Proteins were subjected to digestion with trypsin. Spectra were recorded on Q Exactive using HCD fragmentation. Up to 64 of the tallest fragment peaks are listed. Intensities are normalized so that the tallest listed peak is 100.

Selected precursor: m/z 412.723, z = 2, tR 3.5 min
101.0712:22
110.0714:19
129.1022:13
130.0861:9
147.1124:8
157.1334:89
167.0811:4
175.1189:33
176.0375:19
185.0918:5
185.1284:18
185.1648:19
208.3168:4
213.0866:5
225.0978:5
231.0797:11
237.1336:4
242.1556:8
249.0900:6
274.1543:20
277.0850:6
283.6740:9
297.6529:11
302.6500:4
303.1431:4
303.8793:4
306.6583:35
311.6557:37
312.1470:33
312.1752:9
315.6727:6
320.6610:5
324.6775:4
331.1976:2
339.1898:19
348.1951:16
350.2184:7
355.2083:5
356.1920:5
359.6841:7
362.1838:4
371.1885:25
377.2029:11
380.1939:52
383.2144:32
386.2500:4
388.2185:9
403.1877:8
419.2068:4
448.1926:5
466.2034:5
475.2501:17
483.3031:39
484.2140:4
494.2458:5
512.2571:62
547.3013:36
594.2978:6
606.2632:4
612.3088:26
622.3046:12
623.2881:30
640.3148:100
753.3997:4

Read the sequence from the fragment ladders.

At charge 2+, a precursor m/z of 412.723 gives a neutral mass of 823.431 Da.

Beginning at water plus a proton (19.018), read the y ions from the C-terminus:
y1 175.1189: +156.1011 = R
y2 312.1752: +137.0563 = H
y3 383.2144: +71.0392 = A
y4 512.2571: +129.0427 = E
y5 640.3148: +128.0577 = Q
y6 753.3997: +113.0849 = L/I
The gap from the last y ion to the whole peptide (MH+) is 71.04, which corresponds to A

We match the spectrum to ALQEAHR, calculated mass 823.430 Da. Note that the steps do not separate L from I.

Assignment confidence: 0.99
Fragment assignments: 101.0712 (imm Q), 110.0714 (imm H), 157.1334 (a2), 175.1189 (y1), 185.1284 (b2), 311.6557 (y5-H2O^2), 312.1470 (y5-NH3^2), 312.1752 (y2), 320.6610 (y5^2), 377.2029 (y6^2), 383.2144 (y3), 466.2034 (int QEAH), 494.2458 (y4-H2O), 512.2571 (y4), 622.3046 (y5-H2O), 623.2881 (y5-NH3), 640.3148 (y5), 753.3997 (y6)
Another precursor seems to contribute: LVHSGPSK (2+), giving 147.1124 (y1), 331.1976 (y3), 350.2184 (b3), 388.2185 (y4), 475.2501 (y5), 612.3088 (y6)